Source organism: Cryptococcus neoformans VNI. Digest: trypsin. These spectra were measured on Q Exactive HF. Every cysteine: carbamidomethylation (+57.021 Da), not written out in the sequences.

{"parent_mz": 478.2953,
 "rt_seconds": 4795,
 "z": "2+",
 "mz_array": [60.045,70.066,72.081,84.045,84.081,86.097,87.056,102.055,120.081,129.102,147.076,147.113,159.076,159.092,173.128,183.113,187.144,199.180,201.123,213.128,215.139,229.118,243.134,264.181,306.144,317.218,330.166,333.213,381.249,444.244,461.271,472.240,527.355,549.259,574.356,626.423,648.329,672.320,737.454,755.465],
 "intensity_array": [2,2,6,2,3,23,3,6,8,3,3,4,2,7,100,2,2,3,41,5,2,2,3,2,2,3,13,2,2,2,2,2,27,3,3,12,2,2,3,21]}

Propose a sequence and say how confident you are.
1. SLEVPLGLK (prob. 99%)

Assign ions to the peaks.
60.045 = a1; 70.066 = P immonium; 72.081 = V immonium; 84.045 = E-H2O immonium; 84.081 = K-NH3 immonium; 86.097 = L/I immonium; 102.055 = E immonium; 129.102 = y1-H2O; 147.113 = y1; 173.128 = a2; 183.113 = b2-H2O; 201.123 = b2; 215.139 = internal LE-CO; 229.118 = internal EV; 243.134 = internal LE; 264.181 = y5++; 317.218 = y3; 330.166 = b3; 381.249 = internal PLGL; 527.355 = y5; 626.423 = y6; 737.454 = y7-H2O; 755.465 = y7

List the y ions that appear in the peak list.
y1, y3, y5, y6 and y7.